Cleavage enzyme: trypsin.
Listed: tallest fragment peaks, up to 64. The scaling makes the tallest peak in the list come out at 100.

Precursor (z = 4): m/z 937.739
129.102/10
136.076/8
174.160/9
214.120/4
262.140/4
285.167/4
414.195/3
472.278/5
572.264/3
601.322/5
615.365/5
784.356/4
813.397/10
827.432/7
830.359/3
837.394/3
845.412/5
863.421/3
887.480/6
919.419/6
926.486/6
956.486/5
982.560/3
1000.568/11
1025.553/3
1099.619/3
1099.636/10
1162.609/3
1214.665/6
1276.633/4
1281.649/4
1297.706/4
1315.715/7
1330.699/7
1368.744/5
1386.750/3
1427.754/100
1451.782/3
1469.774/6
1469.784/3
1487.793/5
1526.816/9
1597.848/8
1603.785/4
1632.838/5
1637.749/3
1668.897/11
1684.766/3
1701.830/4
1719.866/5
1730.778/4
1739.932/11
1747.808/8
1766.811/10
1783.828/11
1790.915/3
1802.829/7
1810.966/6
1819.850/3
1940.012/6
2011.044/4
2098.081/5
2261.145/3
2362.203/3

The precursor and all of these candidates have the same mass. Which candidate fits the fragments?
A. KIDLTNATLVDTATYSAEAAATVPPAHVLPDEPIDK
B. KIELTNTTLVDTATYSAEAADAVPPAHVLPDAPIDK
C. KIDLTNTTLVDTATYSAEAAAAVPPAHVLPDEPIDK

Answer: C

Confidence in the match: 0.99
Labelled peaks: [(129.102, "y1-18"), (136.076, "imm. Y"), (214.120, "internal-AAA"), (262.140, "y2"), (472.278, "y4"), (601.322, "y5"), (615.365, "internal-PPAHVL"), (813.397, "y7"), (887.480, "b8"), (926.486, "y8"), (982.560, "b9-18"), (1000.568, "b9"), (1025.553, "y9"), (1099.636, "b10"), (1162.609, "y10"), (1214.665, "b11"), (1297.706, "b12-18"), (1315.715, "b12"), (1330.699, "y12"), (1368.744, "b13-18"), (1386.750, "b13"), (1427.754, "y13"), (1469.784, "b14-18"), (1487.793, "b14"), (1526.816, "y14"), (1597.848, "y15"), (1632.838, "b15-18"), (1668.897, "y16"), (1719.866, "b16-18"), (1739.932, "y17"), (1790.915, "b17-18"), (1810.966, "y18"), (1940.012, "y19"), (2011.044, "y20"), (2098.081, "y21"), (2261.145, "y22"), (2362.203, "y23")]